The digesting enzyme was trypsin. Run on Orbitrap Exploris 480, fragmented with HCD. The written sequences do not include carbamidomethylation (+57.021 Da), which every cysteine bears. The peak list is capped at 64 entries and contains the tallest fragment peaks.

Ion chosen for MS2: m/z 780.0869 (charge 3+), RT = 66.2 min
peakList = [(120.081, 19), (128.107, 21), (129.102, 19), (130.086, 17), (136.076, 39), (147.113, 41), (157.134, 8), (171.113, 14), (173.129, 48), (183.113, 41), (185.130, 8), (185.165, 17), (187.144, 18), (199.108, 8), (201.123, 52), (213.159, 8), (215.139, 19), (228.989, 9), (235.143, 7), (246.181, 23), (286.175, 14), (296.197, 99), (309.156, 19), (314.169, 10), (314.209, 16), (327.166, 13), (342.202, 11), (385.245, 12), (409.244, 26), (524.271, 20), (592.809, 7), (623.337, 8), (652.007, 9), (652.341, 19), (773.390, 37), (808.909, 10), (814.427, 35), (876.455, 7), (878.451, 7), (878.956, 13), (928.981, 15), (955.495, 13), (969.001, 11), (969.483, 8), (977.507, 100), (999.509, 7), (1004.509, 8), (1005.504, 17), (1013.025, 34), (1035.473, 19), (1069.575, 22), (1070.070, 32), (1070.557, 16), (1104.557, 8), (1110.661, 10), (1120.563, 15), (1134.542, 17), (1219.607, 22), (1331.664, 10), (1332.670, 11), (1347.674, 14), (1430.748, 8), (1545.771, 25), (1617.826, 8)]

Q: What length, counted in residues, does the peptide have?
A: A total of 20 residues.

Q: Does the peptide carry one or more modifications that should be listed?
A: Modifications to report: none.

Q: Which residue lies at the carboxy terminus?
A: K, lysine.

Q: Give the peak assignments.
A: 147.113 [y1]; 246.181 [y2]; 409.244 [y3]; 524.271 [y4]; 623.337 [y5]; 999.509 [y8]; 814.427 [y13^2+]; 878.451 [y14^2+]; 928.981 [y15^2+]; 977.507 [y16^2+]; 1013.025 [y17^2+]; 1069.575 [y18^2+]; 201.123 [b2]; 314.209 [b3]; 385.245 [b4]; 129.102 [y1-18]; 130.086 [y1-17]; 969.001 [y16-17^2+]; 1004.509 [y17-17^2+]; 183.113 [b2-18]; 296.197 [b3-18]; 173.129 [a2]; 157.134 [internal LA-28]; 171.113 [internal PT-28]; 185.130 [internal LA]; 187.144 [internal TL-28]; 199.108 [internal PT]; 215.139 [internal TL]; 286.175 [internal TLA]; 309.156 [internal PTQ-18]; 327.166 [internal PTQ]; 120.081 [F immonium]; 136.076 [Y immonium]; 878.956 [y14^2+ 13C]; 1070.070 [y18^2+ 13C]

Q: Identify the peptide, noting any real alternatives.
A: VTLAPTQPIRFDQTFVDYVK
Probability: 99%

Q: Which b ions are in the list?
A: b2, b3 and b4.

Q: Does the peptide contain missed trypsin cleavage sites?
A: 1, on the C-terminal side of R10.

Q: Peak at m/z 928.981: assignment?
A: m/z 928.981 is assigned as y15^2+, that is, the last 15 residues (TQPIRFDQTFVDYVK), charge 2+.